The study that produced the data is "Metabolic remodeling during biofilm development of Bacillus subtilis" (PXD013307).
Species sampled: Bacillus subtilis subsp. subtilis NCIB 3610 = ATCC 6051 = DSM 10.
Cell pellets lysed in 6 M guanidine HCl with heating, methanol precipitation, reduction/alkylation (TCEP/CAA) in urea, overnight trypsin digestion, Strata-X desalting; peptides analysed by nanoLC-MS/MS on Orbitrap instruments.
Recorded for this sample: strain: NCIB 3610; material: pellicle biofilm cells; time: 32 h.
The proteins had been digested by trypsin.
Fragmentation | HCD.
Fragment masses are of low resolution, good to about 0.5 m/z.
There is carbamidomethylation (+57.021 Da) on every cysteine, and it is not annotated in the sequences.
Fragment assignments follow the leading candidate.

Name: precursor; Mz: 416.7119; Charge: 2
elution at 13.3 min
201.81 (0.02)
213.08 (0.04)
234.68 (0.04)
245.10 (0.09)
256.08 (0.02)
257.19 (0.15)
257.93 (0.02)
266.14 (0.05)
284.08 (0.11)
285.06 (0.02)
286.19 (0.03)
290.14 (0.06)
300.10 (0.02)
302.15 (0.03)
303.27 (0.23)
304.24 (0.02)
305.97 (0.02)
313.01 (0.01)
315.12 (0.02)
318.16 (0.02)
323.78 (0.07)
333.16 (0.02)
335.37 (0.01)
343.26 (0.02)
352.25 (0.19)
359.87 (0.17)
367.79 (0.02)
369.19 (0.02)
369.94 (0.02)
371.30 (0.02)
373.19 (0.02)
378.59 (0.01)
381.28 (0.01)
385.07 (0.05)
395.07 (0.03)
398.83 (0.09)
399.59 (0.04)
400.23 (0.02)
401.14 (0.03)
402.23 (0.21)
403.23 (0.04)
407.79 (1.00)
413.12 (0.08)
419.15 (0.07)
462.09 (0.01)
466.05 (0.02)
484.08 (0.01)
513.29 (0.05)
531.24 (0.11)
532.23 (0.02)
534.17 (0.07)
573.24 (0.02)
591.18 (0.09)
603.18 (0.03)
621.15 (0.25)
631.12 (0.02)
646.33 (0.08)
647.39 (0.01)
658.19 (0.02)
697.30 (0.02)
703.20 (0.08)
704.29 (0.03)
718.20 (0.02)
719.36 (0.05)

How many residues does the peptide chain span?
It has 7 residues.

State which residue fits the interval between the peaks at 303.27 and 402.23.
The residue matching the gap of 98.96 is valine (V), residue mass 99.07.

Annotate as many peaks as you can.
* 407.79 = prec-H2O++
* 303.27 = y2
* 402.23 = y3
* 352.25 = y6++
* 257.19 = y4-H2O++
* 284.08 = b3-H2O
* 531.24 = y4
* 646.33 = y5
* 413.12 = b4-H2O
* 266.14 = y4++
* 513.29 = y4-H2O
* 403.23 = y3 isotope
* 286.19 = y2-NH3
* 302.15 = b3
* 658.19 = b6
* 532.23 = y4 isotope
* 647.39 = y5 isotope

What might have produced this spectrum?
EGDEVKR
Chance of being right: 0.99

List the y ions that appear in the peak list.
y2, y3, y4, y5 and y6.

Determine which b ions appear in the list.
b3 and b6.

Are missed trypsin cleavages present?
1; cleavage was missed after K6.